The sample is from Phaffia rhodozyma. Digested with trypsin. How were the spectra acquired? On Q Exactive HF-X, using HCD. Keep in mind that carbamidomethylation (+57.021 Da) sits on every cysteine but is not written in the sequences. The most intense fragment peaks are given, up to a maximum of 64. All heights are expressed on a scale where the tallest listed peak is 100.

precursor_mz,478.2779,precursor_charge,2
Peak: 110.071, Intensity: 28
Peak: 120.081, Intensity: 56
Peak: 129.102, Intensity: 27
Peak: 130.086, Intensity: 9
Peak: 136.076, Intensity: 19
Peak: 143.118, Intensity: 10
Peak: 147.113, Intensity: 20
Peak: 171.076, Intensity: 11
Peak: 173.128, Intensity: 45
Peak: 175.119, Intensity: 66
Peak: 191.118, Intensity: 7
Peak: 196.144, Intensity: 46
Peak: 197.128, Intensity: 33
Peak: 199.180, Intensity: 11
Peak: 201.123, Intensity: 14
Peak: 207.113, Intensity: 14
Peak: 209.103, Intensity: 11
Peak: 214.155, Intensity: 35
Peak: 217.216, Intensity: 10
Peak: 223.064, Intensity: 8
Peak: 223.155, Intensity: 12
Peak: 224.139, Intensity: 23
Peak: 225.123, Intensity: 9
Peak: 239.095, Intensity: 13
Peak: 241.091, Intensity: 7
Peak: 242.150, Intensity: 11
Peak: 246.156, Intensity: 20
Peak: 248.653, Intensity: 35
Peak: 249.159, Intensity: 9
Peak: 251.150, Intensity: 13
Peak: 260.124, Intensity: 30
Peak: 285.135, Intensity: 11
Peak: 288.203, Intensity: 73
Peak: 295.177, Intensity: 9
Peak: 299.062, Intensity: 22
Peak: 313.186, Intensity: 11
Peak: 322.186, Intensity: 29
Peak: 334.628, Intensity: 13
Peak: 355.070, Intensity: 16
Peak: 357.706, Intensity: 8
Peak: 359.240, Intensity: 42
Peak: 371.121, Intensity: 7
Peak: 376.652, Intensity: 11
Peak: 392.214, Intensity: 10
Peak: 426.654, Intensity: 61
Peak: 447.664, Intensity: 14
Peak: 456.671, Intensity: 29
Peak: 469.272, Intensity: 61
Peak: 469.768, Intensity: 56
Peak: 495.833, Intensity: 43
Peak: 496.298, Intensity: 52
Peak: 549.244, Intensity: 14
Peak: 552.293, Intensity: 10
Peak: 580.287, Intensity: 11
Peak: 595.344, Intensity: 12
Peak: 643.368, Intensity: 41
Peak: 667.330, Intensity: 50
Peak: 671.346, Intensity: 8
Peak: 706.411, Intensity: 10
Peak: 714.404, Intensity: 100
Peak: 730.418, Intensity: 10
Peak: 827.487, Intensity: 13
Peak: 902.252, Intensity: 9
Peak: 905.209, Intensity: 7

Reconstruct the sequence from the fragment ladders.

From precursor m/z 478.2779 and charge 2+, the neutral mass comes to 954.541 Da.

Reading from the C-terminal end, the y series starts at water plus a proton (19.018):
y1 175.119: +156.101 = R
y2 246.156: +71.037 = A
y3 359.240: +113.084 = L/I
y4 496.298: +137.058 = H
y5 643.368: +147.070 = F
y6 714.404: +71.036 = A
y7 827.487: +113.083 = L/I
What remains between the final y ion and the whole peptide (MH+)? 128.06 = Q

b-ion series, N-terminus onward, starting at 1.007 (a proton):
b2 242.150: +241.143 = a gap that could be L/I + Q
b3 313.186: +71.036 = A

The matched peptide reads QLAFHLAR and has a calculated mass of 954.540 Da. Note that the steps do not separate L from I.

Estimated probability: 0.99
Assigned peaks: imm. H 110.071, imm. F 120.081, y1+ 175.119, a2+ 214.155, HL-CO internal 223.155, b2-H2O+ 224.139, b2-NH3+ 225.123, b2+ 242.150, y2+ 246.156, y4++ 248.653, HL internal 251.150, FH internal 285.135, b3-H2O+ 295.177, b3+ 313.186, y5++ 322.186, y6++ 357.706, y3+ 359.240, precursor-H2O++ 469.272, precursor-NH3++ 469.768, y4+ 496.298, b5-NH3+ 580.287, y5+ 643.368, y6+ 714.404, y7+ 827.487